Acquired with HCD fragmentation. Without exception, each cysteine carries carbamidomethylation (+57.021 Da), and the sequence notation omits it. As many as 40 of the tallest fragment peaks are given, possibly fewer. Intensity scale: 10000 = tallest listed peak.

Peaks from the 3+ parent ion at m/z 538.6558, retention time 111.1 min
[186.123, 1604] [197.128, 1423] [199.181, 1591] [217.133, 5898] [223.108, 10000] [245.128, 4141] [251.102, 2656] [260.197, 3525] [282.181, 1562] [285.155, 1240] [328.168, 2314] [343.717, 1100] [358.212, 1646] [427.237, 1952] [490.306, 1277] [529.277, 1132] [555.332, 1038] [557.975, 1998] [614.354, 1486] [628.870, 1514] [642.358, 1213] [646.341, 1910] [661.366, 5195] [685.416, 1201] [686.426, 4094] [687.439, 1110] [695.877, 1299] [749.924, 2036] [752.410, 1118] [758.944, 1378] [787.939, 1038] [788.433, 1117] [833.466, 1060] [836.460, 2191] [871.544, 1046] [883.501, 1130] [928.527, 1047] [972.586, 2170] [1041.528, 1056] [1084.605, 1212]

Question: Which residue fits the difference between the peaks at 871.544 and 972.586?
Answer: A difference of 101.042 is observed; it matches threonine (T), residue mass 101.048.

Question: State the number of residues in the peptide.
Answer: Its length is 15 residues.

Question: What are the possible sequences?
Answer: PFLNGLTGKPVMVKL
Estimated probability: 99%

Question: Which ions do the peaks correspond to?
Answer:
y2: 260.20
y4: 490.31
y6: 686.43
y6 2+: 343.72
y8: 871.54
y9: 972.59
y12 2+: 628.87
y13 2+: 685.42
y14 2+: 758.94
b2: 245.13
b3: 358.21
b5: 529.28
b6: 642.36
b9: 928.53
a2: 217.13
LNG internal: 285.16
PVM internal: 328.17
PVMV internal: 427.24
PVMVK internal: 555.33